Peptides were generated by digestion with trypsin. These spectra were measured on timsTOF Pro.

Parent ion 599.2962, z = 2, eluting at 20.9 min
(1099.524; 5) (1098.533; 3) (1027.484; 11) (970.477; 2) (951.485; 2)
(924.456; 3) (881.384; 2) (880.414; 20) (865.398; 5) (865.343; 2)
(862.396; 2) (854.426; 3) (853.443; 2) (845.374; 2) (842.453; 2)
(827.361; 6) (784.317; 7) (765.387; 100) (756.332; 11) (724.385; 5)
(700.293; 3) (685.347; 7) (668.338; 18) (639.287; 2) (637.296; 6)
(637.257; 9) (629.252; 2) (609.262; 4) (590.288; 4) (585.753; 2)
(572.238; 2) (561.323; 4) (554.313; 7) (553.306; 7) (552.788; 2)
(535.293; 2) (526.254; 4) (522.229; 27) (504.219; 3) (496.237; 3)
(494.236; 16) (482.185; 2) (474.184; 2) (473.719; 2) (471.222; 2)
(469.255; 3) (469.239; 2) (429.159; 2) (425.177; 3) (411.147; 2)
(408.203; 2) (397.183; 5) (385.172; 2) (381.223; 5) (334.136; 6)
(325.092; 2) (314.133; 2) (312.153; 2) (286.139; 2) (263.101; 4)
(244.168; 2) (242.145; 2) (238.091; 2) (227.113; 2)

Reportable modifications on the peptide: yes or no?
No, nothing to report.

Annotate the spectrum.
y2 +PK (244.168); y3 +H (381.223); y5 +TA (553.306); y6 +D (668.338); y7 +P (765.387); y8 +D (880.414); y9 +F (1027.484); y10 +A (1098.533); b10^2 (526.254); y5-18 (535.293); y8-18 (862.396); p-18^2 (590.288); int(FD) (263.101); int(PDT) (314.133); int(PDTA) (385.172); int(DTAH) (425.177); int(DPDT) (429.159); int(PDTAH) (522.229)

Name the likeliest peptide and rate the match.
#1 VAFDPDTAHPK (prob. 99%)

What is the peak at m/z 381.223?
m/z 381.223 is due to y3, that is, the last 3 residues (HPK), charge 1+.